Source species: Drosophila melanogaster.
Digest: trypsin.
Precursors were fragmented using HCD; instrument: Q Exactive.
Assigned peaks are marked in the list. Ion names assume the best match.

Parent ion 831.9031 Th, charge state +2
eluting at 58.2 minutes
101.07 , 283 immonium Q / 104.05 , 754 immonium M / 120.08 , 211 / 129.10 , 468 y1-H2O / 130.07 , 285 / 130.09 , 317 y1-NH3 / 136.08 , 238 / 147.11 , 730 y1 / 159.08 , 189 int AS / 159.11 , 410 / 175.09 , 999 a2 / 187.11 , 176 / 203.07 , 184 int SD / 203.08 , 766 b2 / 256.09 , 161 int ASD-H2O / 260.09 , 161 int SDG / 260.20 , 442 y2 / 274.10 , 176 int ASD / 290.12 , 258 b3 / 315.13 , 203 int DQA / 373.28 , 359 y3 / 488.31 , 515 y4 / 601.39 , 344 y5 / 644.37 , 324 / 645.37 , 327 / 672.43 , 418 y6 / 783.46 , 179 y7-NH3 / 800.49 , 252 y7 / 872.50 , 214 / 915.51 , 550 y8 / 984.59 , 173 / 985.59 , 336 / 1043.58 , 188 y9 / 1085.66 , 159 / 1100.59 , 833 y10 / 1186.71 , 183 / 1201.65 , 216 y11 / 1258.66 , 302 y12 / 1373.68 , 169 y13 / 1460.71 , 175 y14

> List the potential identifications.
MASDGTGQDQALDLLK
Est. probability: 99%